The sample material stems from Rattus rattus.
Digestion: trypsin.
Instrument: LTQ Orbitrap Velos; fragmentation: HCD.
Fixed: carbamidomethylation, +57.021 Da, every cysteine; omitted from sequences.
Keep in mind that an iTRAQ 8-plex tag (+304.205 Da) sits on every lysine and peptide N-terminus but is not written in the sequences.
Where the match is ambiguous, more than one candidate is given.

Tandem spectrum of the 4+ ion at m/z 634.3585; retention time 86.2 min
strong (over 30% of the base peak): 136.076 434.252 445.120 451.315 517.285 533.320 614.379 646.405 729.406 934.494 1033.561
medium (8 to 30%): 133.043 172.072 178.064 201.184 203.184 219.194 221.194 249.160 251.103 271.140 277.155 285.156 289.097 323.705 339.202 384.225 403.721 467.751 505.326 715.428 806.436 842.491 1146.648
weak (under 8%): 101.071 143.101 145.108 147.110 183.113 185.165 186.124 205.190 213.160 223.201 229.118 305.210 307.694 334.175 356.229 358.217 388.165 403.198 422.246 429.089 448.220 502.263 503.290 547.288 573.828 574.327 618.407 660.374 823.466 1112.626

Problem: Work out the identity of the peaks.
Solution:
- 101.071: Imm-Q
- 133.043: Imm-C(cam)
- 136.076: Imm-Y
- 172.072: int. GN
- 185.165: int. VI-CO
- 213.160: int. VI
- 229.118: int. ID
- 249.160: int. LY-CO
- 271.140: int. GNV
- 277.155: int. LY
- 285.156: int. LGN
- 289.097: int. CQ
- 305.210: tag ion
- 307.694: y2^2
- 334.175: int. YLG
- 384.225: int. LGNV
- 388.165: int. CQV
- 434.252: b1
- 448.220: int. YLGN
- 451.315: y1
- 505.326: a2
- 533.320: b2
- 614.379: y2
- 618.407: a3
- 646.405: b3
- 729.406: y3
- 806.436: b4
- 842.491: y4
- 934.494: b5
- 1033.561: b6
- 1112.626: y7
- 1146.648: b7

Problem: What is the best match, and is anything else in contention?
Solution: {"EVICQVLYLGNVIDYK": "99%"}

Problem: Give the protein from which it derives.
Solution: OX-2 membrane glycoprotein (Cd200, P04218, Rattus norvegicus), residues 211 to 226.

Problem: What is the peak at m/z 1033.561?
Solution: You are looking at b6 at m/z 1033.561, which corresponds to the first 6 residues (EVICQV), charge 1+.

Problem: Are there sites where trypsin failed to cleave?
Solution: None were missed.